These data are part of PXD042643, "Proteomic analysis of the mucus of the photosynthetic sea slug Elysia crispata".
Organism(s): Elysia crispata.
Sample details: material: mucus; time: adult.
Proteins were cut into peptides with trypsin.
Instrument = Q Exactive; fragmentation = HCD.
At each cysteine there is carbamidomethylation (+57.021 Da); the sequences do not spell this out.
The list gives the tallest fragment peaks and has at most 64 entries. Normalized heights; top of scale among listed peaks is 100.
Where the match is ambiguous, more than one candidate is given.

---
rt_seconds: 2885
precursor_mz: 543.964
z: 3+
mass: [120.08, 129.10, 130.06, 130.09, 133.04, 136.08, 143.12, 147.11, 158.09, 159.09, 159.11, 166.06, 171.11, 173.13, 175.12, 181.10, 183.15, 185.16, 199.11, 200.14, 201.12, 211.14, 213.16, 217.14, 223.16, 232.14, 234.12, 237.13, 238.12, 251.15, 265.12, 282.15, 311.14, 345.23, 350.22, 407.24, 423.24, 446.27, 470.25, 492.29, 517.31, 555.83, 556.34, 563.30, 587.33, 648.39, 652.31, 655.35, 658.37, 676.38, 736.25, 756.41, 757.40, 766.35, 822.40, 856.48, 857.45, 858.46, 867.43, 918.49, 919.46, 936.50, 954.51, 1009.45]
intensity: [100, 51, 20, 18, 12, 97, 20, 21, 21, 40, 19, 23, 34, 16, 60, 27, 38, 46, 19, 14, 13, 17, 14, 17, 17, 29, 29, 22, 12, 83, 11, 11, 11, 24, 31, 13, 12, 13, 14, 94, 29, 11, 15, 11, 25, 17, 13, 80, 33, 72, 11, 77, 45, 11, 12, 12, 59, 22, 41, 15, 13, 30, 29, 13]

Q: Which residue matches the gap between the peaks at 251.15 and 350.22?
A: Difference 99.07, in line with valine (V) (residue mass 99.07).

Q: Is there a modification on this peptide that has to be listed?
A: The answer is no.

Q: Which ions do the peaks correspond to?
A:
ion	m/z
F immonium	120.08
Y immonium	136.08
int(LG-CO)	143.12
y1-NH3	158.09
int(LG)	171.11
y1	175.12
int(PT-H2O)	181.10
int(PT)	199.11
a2	223.16
y2	232.14
int(HV)	237.13
b2	251.15
int(TY)	265.12
int(YF)	311.14
y3	345.23
b3	350.22
b4	407.24
y4	492.29
b6-H2O	587.33
a7	648.39
y5	655.35
b7-H2O	658.37
b7	676.38
y6	756.41
b9-H2O	856.48
y7	857.45
y8-H2O	936.50
y8	954.51

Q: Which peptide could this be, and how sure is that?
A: LHVGPTAPTTYFLGR
Reliability: firm

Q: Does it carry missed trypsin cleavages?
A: It has none.

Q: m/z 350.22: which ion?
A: m/z 350.22 corresponds to b3, i.e. the first 3 residues (LHV), charge 1+.

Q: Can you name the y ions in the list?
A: y1, y2, y3, y4, y5, y6, y7 and y8.